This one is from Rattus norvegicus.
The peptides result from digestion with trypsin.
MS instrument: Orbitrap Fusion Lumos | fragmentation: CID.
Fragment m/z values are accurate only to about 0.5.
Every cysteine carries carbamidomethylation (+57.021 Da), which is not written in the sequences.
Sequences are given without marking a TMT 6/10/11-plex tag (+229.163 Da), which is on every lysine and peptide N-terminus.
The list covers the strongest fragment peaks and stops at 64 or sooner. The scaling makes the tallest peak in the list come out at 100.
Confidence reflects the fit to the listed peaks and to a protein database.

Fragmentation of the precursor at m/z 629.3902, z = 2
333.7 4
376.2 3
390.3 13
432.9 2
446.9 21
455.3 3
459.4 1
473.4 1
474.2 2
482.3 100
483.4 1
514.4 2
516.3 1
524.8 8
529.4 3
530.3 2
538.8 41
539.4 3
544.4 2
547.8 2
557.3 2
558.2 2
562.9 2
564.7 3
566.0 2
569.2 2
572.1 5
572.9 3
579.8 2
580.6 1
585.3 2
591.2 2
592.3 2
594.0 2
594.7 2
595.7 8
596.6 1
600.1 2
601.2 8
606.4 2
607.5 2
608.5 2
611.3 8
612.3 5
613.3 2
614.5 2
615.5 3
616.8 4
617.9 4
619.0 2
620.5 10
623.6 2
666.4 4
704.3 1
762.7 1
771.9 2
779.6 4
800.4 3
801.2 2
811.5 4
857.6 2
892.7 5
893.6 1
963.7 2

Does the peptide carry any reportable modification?
No.

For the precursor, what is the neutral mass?
Multiplying (m/z − 1.00728) by 2 gives a neutral mass of 1256.766 Da.

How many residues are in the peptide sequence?
Its length is 9 residues.

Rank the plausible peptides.
VVTHLLALY
Match confidence: 95%

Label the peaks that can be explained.
390.3 -> b5^2 | 446.9 -> b6^2 | 482.3 -> b7^2 | 529.4 -> b3 | 538.8 -> b8^2 | 620.5 -> prec-18^2 | 666.4 -> b4 | 779.6 -> b5 | 892.7 -> b6 | 893.6 -> b6+i

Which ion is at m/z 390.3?
m/z 390.3, ion b5^2, the first 5 residues (VVTHL), charge 2+.